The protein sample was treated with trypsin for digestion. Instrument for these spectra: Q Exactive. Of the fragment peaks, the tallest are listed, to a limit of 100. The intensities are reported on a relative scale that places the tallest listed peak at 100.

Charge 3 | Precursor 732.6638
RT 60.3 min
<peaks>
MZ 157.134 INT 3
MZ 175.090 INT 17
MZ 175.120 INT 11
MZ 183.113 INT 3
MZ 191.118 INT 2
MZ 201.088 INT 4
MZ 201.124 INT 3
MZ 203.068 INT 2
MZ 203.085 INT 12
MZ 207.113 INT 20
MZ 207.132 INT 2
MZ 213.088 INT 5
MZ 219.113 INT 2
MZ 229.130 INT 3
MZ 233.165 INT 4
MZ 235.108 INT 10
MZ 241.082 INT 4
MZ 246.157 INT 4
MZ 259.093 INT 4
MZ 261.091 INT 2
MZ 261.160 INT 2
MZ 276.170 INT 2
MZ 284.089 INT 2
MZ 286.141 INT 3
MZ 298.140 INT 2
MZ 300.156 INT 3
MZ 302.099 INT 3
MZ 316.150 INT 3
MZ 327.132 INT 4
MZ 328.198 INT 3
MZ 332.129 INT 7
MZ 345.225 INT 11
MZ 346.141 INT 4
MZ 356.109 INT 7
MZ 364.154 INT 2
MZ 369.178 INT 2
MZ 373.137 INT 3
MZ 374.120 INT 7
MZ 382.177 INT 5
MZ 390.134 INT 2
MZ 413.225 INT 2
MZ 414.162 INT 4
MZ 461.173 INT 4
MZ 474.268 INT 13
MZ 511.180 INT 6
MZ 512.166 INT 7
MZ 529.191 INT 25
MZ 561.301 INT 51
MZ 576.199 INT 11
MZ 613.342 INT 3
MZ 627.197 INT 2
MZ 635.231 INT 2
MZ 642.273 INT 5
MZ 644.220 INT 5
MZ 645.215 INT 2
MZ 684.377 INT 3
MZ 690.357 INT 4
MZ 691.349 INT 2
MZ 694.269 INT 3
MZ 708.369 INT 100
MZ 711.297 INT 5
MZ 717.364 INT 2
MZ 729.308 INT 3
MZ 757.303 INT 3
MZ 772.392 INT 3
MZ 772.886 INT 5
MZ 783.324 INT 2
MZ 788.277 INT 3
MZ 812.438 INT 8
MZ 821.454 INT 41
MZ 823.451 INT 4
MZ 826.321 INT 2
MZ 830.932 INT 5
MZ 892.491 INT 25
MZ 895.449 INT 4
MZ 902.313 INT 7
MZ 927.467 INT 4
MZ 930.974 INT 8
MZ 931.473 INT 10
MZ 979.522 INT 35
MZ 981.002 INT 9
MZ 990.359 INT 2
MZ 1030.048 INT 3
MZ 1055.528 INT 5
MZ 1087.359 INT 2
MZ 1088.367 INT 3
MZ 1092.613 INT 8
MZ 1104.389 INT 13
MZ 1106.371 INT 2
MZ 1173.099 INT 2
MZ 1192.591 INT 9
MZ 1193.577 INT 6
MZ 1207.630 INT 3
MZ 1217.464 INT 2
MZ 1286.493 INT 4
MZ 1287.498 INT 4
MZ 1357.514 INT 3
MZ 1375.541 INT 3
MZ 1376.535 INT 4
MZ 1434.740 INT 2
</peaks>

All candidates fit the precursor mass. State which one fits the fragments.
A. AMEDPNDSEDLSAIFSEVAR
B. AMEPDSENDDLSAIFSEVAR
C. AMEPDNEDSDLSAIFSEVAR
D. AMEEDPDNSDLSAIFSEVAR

Candidate D.

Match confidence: very strong, 99%
Marked peaks:
175.090 → a2
175.120 → y1
183.113 → internal LS-H2O
201.124 → internal LS
203.068 → internal SD
203.085 → b2
213.088 → internal DP
229.130 → y2-NH3
233.165 → internal IF-CO
241.082 → internal EE-H2O
246.157 → y2
259.093 → internal EE
261.091 → internal ME
261.160 → internal IF
298.140 → internal SDL-H2O
300.156 → internal EVA
316.150 → internal SDL
327.132 → internal PDN
328.198 → y3-NH3
332.129 → b3
345.225 → y3
346.141 → internal FSE-H2O
356.109 → internal EED-H2O
364.154 → internal FSE
374.120 → internal EED
390.134 → internal MEE
414.162 → internal PDNS
461.173 → b4
474.268 → y4
529.191 → internal PDNSD
561.301 → y5
576.199 → b5
642.273 → internal PDNSDL
690.357 → y6-H2O
691.349 → y6-NH3
708.369 → y6
788.277 → b7
821.454 → y7
892.491 → y8
902.313 → b8
979.522 → y9
1087.359 → b10-NH3
1088.367 → b10-NH3 iso1
1092.613 → y10
1104.389 → b10
1207.630 → y11
1217.464 → b11
1286.493 → b12-H2O
1287.498 → b12-H2O iso1
1357.514 → b13-H2O
1375.541 → b13
1376.535 → b13 iso1
Probably co-isolated: SFFAEGDLVVAEVQQLHQDGAASLHTR/4 at m/z 732.12, with b2 235.108, y2 276.170, b3 382.177, y3 413.225, y5 613.342, y6 684.377, y8 812.438, y9 927.467, y10 1055.528, y11 1192.591